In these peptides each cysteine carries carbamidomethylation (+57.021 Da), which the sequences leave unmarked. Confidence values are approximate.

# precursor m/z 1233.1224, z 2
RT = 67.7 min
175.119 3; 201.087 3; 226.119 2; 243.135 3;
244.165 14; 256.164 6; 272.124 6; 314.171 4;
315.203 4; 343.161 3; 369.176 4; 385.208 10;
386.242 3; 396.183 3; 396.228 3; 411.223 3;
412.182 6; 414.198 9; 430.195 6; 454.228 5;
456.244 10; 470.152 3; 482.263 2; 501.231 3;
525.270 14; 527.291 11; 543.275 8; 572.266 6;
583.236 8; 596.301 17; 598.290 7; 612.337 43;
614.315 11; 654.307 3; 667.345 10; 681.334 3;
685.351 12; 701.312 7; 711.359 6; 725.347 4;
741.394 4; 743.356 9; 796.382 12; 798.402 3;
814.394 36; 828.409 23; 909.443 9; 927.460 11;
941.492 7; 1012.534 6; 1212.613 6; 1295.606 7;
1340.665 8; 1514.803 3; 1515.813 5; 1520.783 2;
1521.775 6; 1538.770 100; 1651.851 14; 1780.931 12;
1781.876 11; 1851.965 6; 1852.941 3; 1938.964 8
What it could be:
* AAIEAASAELPTGAAEAISEPEAAPK (confidence 99%)
Modified residues: none
Intensity explained: 64%
Protein: PH domain-containing protein (MXAN_6930, Q1CX30)
Residues: 310-335
Organism: Myxococcus xanthus
Precursor neutral mass: 2464.230 Da
Stretches of unproven order: A1-I3, P11-T12, G13-A14, A15-E16, S19-E20, P21-E22, P25-K26
Explained peaks:
| m/z | ion |
|---|---|
| 201.087 | EA internal |
| 243.135 | IE internal |
| 244.165 | y2 |
| 256.164 | b3 |
| 272.124 | EAA internal |
| 314.171 | AIE internal |
| 315.203 | y3 |
| 343.161 | AAEA internal |
| 369.176 | PEAA internal |
| 385.208 | b4 |
| 386.242 | y4 |
| 411.223 | AELP internal |
| 456.244 | b5 |
| 596.301 | b7-H2O |
| 612.337 | y6 |
| 614.315 | b7 |
| 667.345 | b8-H2O |
| 685.351 | b8 |
| 796.382 | b9-H2O |
| 814.394 | b9 |
| 828.409 | y8 |
| 941.492 | y9 |
| 1012.534 | y10 |
| 1212.613 | y12 |
| 1340.665 | y14 |
| 1538.770 | y16 |
| 1651.851 | y17 |
| 1938.964 | y20 |

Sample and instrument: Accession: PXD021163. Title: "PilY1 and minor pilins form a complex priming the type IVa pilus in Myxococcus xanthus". The sample material stems from Myxococcus xanthus DK 1622. Conditions of this sample: strain: DK1622 derivative. Digestion protease: trypsin. Acquisition instrument: Q Exactive.